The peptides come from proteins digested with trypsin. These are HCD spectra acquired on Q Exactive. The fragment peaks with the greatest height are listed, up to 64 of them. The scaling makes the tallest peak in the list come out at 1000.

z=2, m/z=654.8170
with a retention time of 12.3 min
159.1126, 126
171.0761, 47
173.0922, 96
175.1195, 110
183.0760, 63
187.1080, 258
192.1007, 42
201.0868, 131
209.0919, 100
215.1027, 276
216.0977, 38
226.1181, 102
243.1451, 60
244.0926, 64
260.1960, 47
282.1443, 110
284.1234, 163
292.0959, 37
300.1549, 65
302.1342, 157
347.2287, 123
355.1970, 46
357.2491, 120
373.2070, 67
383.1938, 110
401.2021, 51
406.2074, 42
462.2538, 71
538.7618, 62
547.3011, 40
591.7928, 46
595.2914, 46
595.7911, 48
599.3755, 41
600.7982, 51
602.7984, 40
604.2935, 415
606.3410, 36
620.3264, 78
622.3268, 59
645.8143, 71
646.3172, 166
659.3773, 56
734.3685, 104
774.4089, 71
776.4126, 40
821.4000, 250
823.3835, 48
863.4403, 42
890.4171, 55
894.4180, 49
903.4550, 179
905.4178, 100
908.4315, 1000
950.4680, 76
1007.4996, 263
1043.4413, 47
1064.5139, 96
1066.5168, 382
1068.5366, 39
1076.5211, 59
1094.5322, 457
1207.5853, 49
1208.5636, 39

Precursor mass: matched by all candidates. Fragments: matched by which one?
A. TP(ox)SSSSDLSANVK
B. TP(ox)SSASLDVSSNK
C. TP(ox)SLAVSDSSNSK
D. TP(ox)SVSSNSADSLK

Selected: D, TP(ox)SVSSNSADSLK. Matches (b and y ions) = 6 for A, 6 for B, 8 for C and 14 for D.

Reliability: 0.90
Fragment matches:
* 173.0922 = internal P(ox)S-CO
* 183.0760 = internal P(ox)S-H2O
* 187.1080 = a(2)
* 201.0868 = internal P(ox)S
* 215.1027 = b(2)
* 260.1960 = y(2)
* 282.1443 = internal P(ox)SV-H2O
* 284.1234 = b(3)-H2O
* 300.1549 = internal P(ox)SV
* 302.1342 = b(3)
* 347.2287 = y(3)
* 373.2070 = a(4)
* 383.1938 = b(4)-H2O
* 401.2021 = b(4)
* 462.2538 = y(4)
* 538.7618 = y(11)-H2O 2+
* 595.2914 = y(12)-H2O 2+
* 595.7911 = y(12)-H2O 2+ iso1
* 604.2935 = y(12) 2+
* 620.3264 = y(6)
* 645.8143 = p-H2O 2+
* 734.3685 = y(7)
* 821.4000 = y(8)
* 890.4171 = y(9)-H2O
* 908.4315 = y(9)
* 1007.4996 = y(10)
* 1076.5211 = y(11)-H2O
* 1094.5322 = y(11)
* 1207.5853 = y(12)